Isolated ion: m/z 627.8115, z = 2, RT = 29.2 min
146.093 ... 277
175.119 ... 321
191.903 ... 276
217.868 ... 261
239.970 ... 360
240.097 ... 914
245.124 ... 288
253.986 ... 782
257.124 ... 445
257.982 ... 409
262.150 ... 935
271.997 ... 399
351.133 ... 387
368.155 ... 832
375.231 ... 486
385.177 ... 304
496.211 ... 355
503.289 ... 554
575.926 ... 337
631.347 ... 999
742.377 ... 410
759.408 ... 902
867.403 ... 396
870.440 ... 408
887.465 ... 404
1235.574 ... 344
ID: [-17.0265]-QQQQQQQLSR (confidence 99%)
Chemical formula: C50H83N19O19
Theoretical neutral mass: 1253.6113 Da
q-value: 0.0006
Observed mass: 1253.608 Da
Peak assignments:
mz,ion
175.12,y1
240.10,b2
245.12,y2-NH3
257.12,internal QQ
262.15,y2
351.13,b3-NH3
368.16,b3
375.23,y3
496.21,b4
503.29,y4
631.35,y5
742.38,y6-NH3
759.41,y6
870.44,y7-NH3
887.47,y7

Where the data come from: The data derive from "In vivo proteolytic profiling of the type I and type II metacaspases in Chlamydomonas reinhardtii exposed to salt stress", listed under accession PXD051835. Material from Chlamydomonas reinhardtii was analysed. Protease: trypsin. Recorded on Q Exactive HF.